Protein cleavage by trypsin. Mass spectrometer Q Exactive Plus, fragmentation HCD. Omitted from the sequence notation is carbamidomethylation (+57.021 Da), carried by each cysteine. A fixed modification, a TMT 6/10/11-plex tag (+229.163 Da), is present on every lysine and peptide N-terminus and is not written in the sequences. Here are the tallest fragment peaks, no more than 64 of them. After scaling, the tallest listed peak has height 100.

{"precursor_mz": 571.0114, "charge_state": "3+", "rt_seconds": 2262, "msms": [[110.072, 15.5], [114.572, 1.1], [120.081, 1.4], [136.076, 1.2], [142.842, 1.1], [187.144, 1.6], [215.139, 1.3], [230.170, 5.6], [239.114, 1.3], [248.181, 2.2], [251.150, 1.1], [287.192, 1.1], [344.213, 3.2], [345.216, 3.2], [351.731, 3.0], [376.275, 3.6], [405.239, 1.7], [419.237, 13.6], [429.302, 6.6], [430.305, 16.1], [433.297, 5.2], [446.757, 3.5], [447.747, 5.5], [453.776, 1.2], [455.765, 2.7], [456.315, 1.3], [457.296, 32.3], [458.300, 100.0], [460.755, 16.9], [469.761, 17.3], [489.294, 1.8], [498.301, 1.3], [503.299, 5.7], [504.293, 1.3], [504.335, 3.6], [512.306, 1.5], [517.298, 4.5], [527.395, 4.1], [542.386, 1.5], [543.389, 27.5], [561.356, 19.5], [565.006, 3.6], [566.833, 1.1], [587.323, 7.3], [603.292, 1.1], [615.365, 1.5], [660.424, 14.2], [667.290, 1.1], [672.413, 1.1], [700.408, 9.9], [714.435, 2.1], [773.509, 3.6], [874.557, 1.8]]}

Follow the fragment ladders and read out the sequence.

For the precursor at m/z 571.0114 in charge state 3+, the neutral mass is 1710.012 Da.

Here is the y series, read from the C-terminus and starting from water plus a proton (19.018):
y1 376.275: +357.257 = K(+229.16)
y2 433.297: +57.022 = G
y3 504.335: +71.038 = A
y4 561.356: +57.021 = G
y5 660.424: +99.068 = V
y6 773.509: +113.085 = L/I
y7 874.557: +101.048 = T
From the final y ion to the full peptide (MH+): 836.46 = an unresolved gap

b series | from N-terminus | start H+ (1.007):
b? 587.323: +586.316 = an unresolved gap
b? 700.408: +113.085 = L/I

Between the cleavages of b 700.408 and y 874.557, by the precursor mass: 137.06 = H

The steps fix [gap 586.316]LHTLVGAGK, where a mass stands for residues that they leave open. Any L could be I.

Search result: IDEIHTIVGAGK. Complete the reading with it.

- [TMT6plex]-IDE: calculated 586.317, observed 586.316
Whole peptide: calculated 1710.008 Da, measured 1710.012.

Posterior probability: 0.99
What each peak is:
110.072  imm(H)
230.170  tag ion
376.275  y1
419.237  b5(2+)
433.297  y2
460.755  b6-H2O(2+)
469.761  b6(2+)
504.335  y3
517.298  b7-H2O(2+)
561.356  y4
565.006  precursor-H2O(3+)
566.833  b8-H2O(2+)
587.323  b3
660.424  y5
672.413  a4
700.408  b4
773.509  y6
874.557  y7